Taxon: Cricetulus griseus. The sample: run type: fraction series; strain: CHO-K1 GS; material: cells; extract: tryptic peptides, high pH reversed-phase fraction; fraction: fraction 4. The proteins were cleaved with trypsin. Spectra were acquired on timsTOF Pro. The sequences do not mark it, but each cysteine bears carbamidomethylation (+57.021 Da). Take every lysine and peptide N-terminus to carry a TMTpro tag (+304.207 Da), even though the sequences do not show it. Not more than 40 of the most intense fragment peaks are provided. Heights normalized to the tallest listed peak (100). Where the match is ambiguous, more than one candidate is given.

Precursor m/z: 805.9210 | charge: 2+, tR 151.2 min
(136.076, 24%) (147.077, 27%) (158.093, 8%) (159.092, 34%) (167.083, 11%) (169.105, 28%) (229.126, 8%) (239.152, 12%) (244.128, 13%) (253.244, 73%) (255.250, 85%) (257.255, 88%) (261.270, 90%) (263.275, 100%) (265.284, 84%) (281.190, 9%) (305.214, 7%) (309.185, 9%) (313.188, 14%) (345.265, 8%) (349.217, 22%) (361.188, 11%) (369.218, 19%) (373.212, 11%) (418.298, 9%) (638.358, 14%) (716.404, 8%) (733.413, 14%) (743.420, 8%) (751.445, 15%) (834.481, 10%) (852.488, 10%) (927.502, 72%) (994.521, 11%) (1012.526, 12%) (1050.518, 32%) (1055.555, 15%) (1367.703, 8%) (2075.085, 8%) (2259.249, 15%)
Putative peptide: WFLTCINQPQ
ID confidence: strong, 90%
Error: +1.7 ppm
Intensity explained: 15%
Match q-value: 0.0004
Precursor neutral mass: 1609.827 Da
Cleavage: one end was not made by the enzyme
Residues the ladder does not order: W1-F2, I6-Q8
Assigned peaks: {"147.08": "y1", "159.09": "immonium W", "244.13": "y2", "305.21": "tag ion", "638.36": "b2", "751.45": "b3", "834.48": "b4-H2O", "852.49": "b4", "994.52": "b5-H2O", "1012.53": "b5", "1367.70": "b8"}